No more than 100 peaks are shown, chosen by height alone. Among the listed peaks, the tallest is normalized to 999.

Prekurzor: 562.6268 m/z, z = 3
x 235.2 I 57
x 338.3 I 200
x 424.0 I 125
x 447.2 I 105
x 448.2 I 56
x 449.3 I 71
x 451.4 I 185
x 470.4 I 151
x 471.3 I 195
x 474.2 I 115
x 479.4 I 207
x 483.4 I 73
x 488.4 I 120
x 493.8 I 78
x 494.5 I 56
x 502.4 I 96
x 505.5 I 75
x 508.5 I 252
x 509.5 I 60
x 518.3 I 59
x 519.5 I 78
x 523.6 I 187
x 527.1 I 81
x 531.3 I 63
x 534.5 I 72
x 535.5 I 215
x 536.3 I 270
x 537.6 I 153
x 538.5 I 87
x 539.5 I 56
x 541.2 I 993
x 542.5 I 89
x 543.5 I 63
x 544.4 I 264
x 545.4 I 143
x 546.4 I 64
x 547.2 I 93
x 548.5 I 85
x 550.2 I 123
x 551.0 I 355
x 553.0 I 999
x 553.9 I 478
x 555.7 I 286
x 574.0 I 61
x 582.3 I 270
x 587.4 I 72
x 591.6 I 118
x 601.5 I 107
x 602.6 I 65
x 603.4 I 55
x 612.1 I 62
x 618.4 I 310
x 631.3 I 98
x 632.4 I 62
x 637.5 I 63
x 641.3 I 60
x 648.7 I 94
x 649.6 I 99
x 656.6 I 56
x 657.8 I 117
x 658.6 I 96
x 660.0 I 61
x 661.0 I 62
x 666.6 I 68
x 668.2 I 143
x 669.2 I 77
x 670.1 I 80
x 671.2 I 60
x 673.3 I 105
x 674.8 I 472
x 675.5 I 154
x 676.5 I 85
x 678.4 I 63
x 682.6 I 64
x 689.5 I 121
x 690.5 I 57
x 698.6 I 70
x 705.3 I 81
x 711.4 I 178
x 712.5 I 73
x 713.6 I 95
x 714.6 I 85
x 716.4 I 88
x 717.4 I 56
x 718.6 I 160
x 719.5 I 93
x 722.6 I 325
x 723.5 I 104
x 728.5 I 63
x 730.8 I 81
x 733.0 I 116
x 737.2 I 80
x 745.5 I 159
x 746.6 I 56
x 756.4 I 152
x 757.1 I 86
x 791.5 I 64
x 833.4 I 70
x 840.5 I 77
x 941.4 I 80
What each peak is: b2-NH3 (235.2); y2 (338.3); b8++ (424.0); y3 (451.4); y7++ (471.3); b9++ (488.4); b5 (535.5); b10++ (553.0); y4 (582.3); b11++ (618.4); b12++ (674.8); y5 (711.4); y5 iso1 (712.5); b7 (745.5); b7 iso1 (746.6); y6 (840.5); y7 (941.4)
Top candidate: NHIVAPITEEMIYR [very high, 99%]
Intensity explained: 28%
Cleavages seen: 7 of 13
Protein match: CAAX prenyl protease 2 (A0A8W8HTW6)
Taxon: Magallana gigas
Precursor neutral mass: 1684.859 Da

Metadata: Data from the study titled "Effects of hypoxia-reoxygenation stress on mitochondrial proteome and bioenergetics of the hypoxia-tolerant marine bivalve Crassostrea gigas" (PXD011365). Sample organism: Magallana gigas. Recorded for this sample: material: gill mitochondria; extract: phosphoprotein-enriched mitochondrial proteins. Enzyme used for proteolysis: trypsin. Fragmentation type: CID. Fragments were measured at unit resolution, so match them within 0.5 m/z.